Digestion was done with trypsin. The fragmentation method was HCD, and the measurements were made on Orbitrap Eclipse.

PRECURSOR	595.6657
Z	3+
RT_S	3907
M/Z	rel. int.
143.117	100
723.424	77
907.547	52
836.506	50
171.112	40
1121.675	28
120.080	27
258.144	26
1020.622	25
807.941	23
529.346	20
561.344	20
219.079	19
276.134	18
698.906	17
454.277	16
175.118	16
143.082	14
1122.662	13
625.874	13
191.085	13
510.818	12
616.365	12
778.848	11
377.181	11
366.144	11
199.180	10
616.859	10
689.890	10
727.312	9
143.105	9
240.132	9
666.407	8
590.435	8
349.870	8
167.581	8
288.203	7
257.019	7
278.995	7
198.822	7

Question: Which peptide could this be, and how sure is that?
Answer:
1) AVSMFQTLAIGHGAILR | 0.99

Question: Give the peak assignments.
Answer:
imm. F: 120.080
a2: 143.117
b2: 171.112
y1: 175.118
int. SM-28: 191.085
int. SM: 219.079
b3-18: 240.132
b3: 258.144
int. FQ: 276.134
y2: 288.203
int. FQT: 377.181
y9^2: 454.277
y10^2: 510.818
y5: 529.346
y11^2: 561.344
y12-18^2: 616.365
y12-17^2: 616.859
y6: 666.407
y13^2: 698.906
y7: 723.424
y15^2: 807.941
y8: 836.506
y9: 907.547
y10: 1020.622
y11: 1121.675

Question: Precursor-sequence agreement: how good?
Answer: Computed m/z 595.6662, giving -0.8 ppm error.

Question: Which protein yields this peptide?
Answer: Probable sarcosine oxidase (At2g24580, Q9SJA7), residues 156 to 172 (shared; other genes: 1).